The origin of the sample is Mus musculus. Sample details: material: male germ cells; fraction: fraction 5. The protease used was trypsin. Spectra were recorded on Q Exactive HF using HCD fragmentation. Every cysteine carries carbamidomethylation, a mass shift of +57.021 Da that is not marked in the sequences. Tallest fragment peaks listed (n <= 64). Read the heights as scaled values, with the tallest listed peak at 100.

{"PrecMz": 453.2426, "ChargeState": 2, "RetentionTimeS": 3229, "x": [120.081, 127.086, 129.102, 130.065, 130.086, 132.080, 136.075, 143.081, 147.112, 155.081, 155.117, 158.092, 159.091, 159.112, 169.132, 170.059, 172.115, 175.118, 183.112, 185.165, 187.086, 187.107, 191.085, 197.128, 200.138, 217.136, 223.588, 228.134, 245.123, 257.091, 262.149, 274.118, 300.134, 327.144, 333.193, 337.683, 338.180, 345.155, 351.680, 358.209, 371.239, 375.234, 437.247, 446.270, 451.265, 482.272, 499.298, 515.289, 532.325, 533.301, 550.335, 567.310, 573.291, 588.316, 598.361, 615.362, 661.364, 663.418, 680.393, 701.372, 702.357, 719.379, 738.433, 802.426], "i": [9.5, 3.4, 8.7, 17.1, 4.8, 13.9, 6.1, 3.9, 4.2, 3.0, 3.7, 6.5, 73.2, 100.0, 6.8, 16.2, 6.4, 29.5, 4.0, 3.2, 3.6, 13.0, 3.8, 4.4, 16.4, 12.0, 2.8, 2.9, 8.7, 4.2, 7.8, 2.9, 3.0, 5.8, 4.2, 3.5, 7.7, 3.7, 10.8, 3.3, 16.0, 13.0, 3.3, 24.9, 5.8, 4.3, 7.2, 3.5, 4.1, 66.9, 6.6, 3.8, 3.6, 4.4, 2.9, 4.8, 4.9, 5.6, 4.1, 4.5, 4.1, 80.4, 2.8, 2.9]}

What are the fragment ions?
| m/z | ion |
|---|---|
| 175.118 | y1 |
| 262.149 | y2 |
| 375.234 | y3 |
| 446.270 | y4 |
| 533.301 | y5 |
| 719.379 | y6 |
| 187.107 | b2 |
| 158.092 | y1-NH3 |
| 245.123 | y2-NH3 |
| 358.209 | y3-NH3 |
| 515.289 | y5-H2O |
| 701.372 | y6-H2O |
| 702.357 | y6-NH3 |
| 351.680 | y6-NH3^2 |
| 159.112 | a2 |
| 274.118 | WS internal |
| 327.144 | WSA-H2O internal |
| 345.155 | WSA internal |
| 159.091 | imm. W |

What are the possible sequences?
SVWSALSR
Confidence in the match: 99%
Not ruled out: -
Likely co-fragmented peptide: ISHLVLPVQPVR (3+), giving b3 338.180, y3 371.239, b4 451.265, y4 499.298, b5 550.335, y5 598.361, b6 663.418